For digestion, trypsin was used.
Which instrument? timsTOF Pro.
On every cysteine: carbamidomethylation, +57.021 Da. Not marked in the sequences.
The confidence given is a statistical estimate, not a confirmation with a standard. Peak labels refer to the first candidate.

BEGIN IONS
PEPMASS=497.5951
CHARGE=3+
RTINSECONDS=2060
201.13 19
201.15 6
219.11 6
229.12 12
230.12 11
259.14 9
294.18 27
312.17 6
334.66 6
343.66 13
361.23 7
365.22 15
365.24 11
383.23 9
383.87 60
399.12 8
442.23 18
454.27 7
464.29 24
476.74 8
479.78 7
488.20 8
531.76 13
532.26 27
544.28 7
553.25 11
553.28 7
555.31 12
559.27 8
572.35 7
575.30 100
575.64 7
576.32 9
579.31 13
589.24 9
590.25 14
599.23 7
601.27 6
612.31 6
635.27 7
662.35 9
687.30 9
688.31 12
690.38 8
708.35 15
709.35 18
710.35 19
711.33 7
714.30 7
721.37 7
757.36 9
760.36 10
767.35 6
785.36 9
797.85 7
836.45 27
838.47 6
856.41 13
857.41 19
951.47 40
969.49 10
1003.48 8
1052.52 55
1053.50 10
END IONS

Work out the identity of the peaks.
- y2, 294.18
- y3, 365.22
- y4, 464.29
- y5, 579.31
- y6, 708.35
- y7, 836.45
- y8, 951.47
- y9, 1052.52
- y10^2, 575.30
- y10^3, 383.87
- b2, 229.12
- a2, 201.13
- internal PTDK, 442.23
- internal DKED, 488.20

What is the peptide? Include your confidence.
EVIPTDKEDVAFK
ID confidence: 0.99
Next best: none